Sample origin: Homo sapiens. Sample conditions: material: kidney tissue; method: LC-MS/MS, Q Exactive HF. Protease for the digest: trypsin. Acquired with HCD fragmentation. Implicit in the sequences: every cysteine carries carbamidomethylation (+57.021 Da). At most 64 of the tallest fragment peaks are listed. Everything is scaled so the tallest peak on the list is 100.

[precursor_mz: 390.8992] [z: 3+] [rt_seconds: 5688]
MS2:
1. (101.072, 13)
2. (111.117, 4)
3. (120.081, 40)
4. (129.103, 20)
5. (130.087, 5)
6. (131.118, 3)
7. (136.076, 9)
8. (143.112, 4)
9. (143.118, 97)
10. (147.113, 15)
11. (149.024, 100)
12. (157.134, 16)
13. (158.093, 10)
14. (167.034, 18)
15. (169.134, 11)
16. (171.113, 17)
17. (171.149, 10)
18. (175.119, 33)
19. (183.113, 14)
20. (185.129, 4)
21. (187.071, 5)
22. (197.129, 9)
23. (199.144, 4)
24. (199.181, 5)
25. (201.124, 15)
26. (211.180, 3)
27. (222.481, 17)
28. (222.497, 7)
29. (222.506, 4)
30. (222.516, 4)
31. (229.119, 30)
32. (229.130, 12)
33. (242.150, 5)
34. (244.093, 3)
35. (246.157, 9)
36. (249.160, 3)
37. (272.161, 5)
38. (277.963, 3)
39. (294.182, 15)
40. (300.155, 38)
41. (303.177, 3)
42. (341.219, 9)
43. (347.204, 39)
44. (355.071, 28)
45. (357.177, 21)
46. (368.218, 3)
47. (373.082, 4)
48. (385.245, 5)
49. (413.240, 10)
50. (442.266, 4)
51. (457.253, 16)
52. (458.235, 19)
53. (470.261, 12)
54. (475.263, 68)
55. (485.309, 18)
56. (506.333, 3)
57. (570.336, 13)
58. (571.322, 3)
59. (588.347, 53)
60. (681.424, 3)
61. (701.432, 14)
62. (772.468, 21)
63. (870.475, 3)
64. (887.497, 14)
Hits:
  GILDALLQTAR - secure
Modified residues: none; Formula: C51H91N15O16; Calculated monoisotopic mass: 1169.6768 Da; Explained intensity: 58%; From protein: Solute carrier family 25 member 35 (SLC25A35, Q3KQZ1)
Peak identities: 175.119 [y1], 246.157 [y2], 347.204 [y3], 475.263 [y4], 588.347 [y5], 701.432 [y6], 772.468 [y7], 887.497 [y8], 171.113 [b2], 470.261 [b5], 158.093 [y1-NH3], 229.130 [y2-NH3], 457.253 [y4-H2O], 458.235 [y4-NH3], 570.336 [y5-H2O], 571.322 [y5-NH3], 870.475 [y8-NH3], 143.118 [a2], 442.266 [a5], 157.134 [internal-AL-CO], 185.129 [internal-AL], 187.071 [internal-DA], 201.124 [internal-LD-CO], 229.119 [internal-LD], 242.150 [internal-LQ], 300.155 [internal-LDA], 413.240 [internal-ILDA], 101.072 [imm Q]